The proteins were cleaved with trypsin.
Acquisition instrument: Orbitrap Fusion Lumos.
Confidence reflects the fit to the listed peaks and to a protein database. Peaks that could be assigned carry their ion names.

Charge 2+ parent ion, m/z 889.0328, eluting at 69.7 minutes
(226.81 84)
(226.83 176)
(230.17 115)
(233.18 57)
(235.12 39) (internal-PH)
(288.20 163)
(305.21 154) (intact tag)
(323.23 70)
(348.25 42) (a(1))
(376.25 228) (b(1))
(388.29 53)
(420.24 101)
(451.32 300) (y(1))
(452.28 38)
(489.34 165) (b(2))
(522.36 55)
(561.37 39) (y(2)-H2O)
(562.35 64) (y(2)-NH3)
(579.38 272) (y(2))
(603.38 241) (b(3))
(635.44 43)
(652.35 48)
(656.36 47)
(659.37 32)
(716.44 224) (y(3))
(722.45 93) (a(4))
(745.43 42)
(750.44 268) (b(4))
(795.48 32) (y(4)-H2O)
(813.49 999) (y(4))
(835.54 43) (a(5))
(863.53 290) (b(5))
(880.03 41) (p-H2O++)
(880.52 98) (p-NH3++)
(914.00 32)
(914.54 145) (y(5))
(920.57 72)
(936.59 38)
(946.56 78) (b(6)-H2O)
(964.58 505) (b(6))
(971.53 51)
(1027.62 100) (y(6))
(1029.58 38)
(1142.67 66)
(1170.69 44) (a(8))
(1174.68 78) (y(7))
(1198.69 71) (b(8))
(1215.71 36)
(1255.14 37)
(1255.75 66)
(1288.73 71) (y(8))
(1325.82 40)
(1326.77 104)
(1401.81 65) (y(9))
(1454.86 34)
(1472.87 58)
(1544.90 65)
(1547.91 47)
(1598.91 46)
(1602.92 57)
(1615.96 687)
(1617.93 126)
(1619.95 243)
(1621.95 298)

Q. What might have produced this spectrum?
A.
* (tmtpro)-ALNFLTPHQK(tmtpro)	very high, 99%

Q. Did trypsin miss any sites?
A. No site was missed.

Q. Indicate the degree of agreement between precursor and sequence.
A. Expected m/z 889.0344; deviation -1.8 ppm.